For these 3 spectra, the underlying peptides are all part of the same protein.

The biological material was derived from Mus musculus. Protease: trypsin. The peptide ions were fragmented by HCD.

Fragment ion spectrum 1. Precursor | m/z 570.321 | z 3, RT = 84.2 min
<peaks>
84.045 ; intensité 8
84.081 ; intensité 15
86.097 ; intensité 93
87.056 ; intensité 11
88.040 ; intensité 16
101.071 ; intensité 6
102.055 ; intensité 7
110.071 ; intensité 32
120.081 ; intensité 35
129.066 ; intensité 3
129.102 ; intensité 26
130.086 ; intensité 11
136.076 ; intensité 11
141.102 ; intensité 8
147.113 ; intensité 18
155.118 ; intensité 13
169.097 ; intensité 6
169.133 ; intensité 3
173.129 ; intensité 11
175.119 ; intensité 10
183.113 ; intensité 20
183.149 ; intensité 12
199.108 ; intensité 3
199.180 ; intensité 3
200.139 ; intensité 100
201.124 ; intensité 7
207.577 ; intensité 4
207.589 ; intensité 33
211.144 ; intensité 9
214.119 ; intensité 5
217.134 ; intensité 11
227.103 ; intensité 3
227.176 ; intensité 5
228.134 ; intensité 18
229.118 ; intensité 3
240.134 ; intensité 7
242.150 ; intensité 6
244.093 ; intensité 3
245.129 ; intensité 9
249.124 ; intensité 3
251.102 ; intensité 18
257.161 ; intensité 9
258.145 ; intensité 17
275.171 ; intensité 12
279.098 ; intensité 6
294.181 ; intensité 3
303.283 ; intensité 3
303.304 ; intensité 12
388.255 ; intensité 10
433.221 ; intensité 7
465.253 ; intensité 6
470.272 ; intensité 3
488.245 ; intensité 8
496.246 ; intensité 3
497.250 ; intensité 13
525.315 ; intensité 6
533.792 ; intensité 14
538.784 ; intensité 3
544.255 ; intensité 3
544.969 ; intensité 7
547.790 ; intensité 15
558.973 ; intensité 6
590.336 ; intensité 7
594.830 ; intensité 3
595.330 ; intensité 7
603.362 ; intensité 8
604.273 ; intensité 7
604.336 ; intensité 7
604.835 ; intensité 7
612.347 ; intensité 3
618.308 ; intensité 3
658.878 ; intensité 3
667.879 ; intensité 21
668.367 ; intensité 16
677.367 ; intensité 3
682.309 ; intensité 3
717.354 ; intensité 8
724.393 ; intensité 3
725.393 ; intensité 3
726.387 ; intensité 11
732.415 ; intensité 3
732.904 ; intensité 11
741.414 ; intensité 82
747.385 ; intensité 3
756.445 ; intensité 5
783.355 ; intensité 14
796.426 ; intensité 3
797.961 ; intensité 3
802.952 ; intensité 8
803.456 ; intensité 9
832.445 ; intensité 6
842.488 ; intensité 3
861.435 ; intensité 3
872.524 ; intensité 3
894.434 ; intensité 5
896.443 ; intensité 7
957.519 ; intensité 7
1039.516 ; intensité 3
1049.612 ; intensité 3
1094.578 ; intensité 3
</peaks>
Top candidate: NLFERPLLNSHLQK
Estimated probability: 99%
Assignments: y1 (147.113); y2 (275.171); y3 (388.255); y4 (525.315); y5 (612.347); y6 (726.387); y9 (1049.612); y10++ (603.362); y11++ (667.879); y12++ (741.414); y13++ (797.961); b2 (228.134); y1-H2O (129.102); y1-NH3 (130.086); y2-H2O (257.161); y2-NH3 (258.145); y11-H2O++ (658.878); y12-H2O++ (732.415); y12-NH3++ (732.904); a1 (87.056); a2 (200.139); int PL-CO (183.149); int LL-CO (199.180); int PL (211.144); int LL (227.176); int LQ (242.150); int FER (433.221); imm. E-H2O (84.045); imm. K-NH3 (84.081); imm. L/I (86.097); imm. Q (101.071); imm. E (102.055); imm. H (110.071); imm. F (120.081)

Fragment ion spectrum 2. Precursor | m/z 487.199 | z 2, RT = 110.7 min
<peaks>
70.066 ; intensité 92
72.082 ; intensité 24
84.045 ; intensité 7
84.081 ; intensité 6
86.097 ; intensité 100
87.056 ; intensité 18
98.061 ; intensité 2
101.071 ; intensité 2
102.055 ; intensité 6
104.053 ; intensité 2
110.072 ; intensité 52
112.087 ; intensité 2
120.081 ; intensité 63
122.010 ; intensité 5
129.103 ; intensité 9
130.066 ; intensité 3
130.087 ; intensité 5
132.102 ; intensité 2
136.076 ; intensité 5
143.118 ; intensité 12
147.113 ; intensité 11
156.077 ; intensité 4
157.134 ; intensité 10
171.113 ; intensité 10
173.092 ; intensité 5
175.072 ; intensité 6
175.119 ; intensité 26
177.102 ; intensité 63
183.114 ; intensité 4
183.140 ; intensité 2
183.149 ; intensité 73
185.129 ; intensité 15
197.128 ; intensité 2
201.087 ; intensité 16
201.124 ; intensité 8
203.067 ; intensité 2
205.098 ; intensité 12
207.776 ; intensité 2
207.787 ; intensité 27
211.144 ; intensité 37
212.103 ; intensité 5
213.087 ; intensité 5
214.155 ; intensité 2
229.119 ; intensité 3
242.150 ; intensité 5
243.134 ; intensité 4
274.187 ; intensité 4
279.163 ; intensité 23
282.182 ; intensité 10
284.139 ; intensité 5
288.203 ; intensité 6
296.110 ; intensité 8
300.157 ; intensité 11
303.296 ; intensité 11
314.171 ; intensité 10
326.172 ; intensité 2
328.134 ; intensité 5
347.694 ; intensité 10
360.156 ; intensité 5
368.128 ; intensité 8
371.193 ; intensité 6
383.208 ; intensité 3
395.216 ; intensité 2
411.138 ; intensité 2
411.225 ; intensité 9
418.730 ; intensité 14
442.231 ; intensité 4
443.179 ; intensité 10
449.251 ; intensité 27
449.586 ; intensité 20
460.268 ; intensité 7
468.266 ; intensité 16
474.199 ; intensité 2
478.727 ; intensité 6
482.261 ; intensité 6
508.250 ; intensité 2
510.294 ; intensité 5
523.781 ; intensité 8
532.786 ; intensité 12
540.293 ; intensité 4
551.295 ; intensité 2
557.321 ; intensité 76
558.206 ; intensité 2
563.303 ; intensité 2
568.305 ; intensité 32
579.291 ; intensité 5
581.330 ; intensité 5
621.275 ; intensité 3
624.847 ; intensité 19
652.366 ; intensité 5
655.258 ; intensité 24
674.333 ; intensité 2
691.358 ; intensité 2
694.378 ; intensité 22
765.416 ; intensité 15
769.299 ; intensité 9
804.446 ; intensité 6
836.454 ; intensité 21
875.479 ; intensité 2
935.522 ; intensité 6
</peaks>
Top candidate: GFNPDFC[Methylthio]K
Estimated probability: 99%
Assignments: y1 (147.113); y2 (296.110); y3 (443.179); y4 (558.206); y5 (655.258); y5++ (328.134); y6 (769.299); b2 (205.098); y1-H2O (129.103); y1-NH3 (130.087); a2 (177.102); int PDF (360.156); int FNPD (474.199); imm. P (70.066); imm. K-NH3 (84.081); imm. N (87.056); imm. F (120.081)
Likely also present: LPLAEVAAHPWVR/3 at m/z 486.94, with y1 (175.119); b2 (211.144); y2 (274.187); y3 (460.268); y4 (557.321); y5 (694.378); y6 (765.416); y7 (836.454); y8 (935.522)

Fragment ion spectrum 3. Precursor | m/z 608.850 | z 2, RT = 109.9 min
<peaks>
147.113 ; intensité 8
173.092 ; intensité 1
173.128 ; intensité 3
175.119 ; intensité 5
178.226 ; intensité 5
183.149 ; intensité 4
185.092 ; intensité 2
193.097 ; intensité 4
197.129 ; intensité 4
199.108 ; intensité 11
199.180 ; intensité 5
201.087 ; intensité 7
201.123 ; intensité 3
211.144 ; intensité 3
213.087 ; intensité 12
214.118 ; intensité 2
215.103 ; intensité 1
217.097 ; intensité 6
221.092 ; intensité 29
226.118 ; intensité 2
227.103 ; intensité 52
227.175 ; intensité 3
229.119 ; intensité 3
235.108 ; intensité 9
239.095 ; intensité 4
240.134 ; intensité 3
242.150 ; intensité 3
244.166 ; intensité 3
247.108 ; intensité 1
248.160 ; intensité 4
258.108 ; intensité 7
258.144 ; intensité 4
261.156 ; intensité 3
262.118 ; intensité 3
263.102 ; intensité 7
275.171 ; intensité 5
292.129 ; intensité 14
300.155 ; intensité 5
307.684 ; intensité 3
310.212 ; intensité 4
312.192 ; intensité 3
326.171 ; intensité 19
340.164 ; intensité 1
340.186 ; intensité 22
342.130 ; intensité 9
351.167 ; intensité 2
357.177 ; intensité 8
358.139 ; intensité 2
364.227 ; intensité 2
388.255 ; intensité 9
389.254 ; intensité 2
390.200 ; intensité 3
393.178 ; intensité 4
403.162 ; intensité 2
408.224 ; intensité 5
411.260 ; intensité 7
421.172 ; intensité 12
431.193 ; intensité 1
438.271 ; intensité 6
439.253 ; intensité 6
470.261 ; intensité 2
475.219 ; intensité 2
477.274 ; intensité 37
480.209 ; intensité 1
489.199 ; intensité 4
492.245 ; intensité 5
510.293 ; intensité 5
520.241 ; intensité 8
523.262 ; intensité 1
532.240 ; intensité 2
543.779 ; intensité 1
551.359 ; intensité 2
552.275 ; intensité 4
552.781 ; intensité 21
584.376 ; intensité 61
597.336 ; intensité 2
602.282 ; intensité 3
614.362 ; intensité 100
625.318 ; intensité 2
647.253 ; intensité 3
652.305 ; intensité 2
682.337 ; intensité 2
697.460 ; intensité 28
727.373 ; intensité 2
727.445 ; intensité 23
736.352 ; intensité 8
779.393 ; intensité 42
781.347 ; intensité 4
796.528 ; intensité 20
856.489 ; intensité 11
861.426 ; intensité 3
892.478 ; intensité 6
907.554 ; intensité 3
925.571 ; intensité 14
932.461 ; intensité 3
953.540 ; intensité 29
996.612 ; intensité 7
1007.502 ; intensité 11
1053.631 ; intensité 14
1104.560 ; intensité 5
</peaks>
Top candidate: YGAEVIPVLQK
Estimated probability: 99%
Assignments: y1 (147.113); y2 (275.171); y3 (388.255); y5 (584.376); y6 (697.460); y7 (796.528); y8 (925.571); y9 (996.612); y10 (1053.631); b2 (221.092); b3 (292.129); b4 (421.172); b5 (520.241); y2-NH3 (258.144); y8-H2O (907.554); b4-H2O (403.162); a2 (193.097); a4 (393.178); a5 (492.245); int GAE (258.108); int AEV (300.155); int VIP (310.212); int GAEV (357.177); int PVLQ (438.271); int EVIP (439.253)

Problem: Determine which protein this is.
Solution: RecQ-like DNA helicase BLM (Blm, O88700).

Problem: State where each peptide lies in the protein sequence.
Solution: NLFERPLLNSHLQK (490-503), GFNPDFCK (1057-1064), YGAEVIPVLQK (1279-1289).

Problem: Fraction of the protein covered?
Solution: Coverage: 33 of 1416 residues, 2%.